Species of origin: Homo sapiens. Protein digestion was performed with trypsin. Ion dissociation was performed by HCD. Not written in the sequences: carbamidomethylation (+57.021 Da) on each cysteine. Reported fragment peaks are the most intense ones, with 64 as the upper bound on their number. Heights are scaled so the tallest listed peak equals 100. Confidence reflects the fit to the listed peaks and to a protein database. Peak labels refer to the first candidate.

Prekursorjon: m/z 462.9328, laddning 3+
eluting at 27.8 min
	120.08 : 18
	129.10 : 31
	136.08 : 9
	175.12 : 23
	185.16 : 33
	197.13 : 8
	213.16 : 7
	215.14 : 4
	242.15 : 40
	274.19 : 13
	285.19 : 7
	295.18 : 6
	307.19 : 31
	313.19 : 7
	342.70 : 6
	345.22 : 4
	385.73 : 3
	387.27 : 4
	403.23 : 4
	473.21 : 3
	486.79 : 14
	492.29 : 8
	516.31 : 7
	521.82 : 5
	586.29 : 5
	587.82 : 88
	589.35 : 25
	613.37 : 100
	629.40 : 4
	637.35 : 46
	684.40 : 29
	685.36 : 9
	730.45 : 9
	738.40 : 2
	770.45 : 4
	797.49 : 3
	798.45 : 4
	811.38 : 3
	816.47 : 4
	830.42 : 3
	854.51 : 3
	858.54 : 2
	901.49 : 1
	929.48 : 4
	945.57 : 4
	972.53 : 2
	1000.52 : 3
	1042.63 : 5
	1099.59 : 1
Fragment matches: 175.12 y1 +R, 345.22 y3 +VA, 492.29 y4 +F, 589.35 y5 +P, 295.18 y5++, 816.47 y7 +NL, 486.79 y8++ +R, 587.82 y10++ +SD, 637.35 y11++ +V, 213.16 b2 +IV, 685.36 b6, 798.45 b7 +L, 185.16 a2, 770.45 a7, 473.21 int SDRN, 120.08 immonium F
Candidate peptides:
* IVSDRNLPFVAR - very strong
Matched intensity: 45%
Backbone bonds with an ion: 9 of 11
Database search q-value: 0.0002
Neutral mass: 1385.777 Da